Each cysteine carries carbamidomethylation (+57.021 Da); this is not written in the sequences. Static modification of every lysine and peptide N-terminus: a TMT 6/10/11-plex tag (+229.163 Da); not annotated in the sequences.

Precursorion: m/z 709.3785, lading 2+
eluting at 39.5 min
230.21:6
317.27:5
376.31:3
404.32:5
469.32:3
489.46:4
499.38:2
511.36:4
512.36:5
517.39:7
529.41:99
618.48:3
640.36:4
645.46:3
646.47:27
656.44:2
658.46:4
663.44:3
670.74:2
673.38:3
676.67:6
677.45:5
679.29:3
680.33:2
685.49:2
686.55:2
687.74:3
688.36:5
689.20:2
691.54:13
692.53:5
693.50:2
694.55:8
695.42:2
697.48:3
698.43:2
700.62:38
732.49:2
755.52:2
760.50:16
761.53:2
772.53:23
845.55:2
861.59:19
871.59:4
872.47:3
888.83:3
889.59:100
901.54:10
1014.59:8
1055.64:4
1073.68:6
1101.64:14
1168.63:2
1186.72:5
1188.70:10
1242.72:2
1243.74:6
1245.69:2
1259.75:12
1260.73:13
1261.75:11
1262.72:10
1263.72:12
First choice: SSLENEPSLGR (confidence 99%)
Mods: only the fixed ones; Precursor mass error: +0.9 ppm; Protein: N-acetyltransferase ESCO2 (ESCO2, Q56NI9); Species: Homo sapiens; Order not fixed by the main ion series: P7-S8
Peak identities: b1 at 317.27; a2 at 376.31; b2 at 404.32; a3 at 489.46; b3-H2O at 499.38; y5-H2O at 511.36; y5-NH3 at 512.36; b3 at 517.39; y5 at 529.41; a4 at 618.48; y6-H2O at 640.36; b4 at 646.47; y6 at 658.46; precursor-H2O++ at 700.62; b5 at 760.50; b5 isotope at 761.53; y7 at 772.53; a6 at 861.59; b6-H2O at 871.59; b6 at 889.59; y8 at 901.54; y9 at 1014.59; b8-H2O at 1055.64; b8 at 1073.68; y10 at 1101.64; b9-H2O at 1168.63; b9 at 1186.72; b10 at 1243.74

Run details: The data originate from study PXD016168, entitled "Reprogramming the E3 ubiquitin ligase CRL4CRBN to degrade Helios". Source organism: Homo sapiens. Sample conditions: run type: fraction series; strain: Jurkat; material: cells; health: T-cell acute lymphoblastic leukemia cell line; time: 4 hours; tmt channels: vehicle (DMSO) x3, ALV1 1 µM, ALV2 1 µM; fraction: 20. The proteins underwent trypsin digestion. Instrument = Orbitrap Fusion Lumos; fragmentation = CID. Fragment tolerance: 0.5 m/z.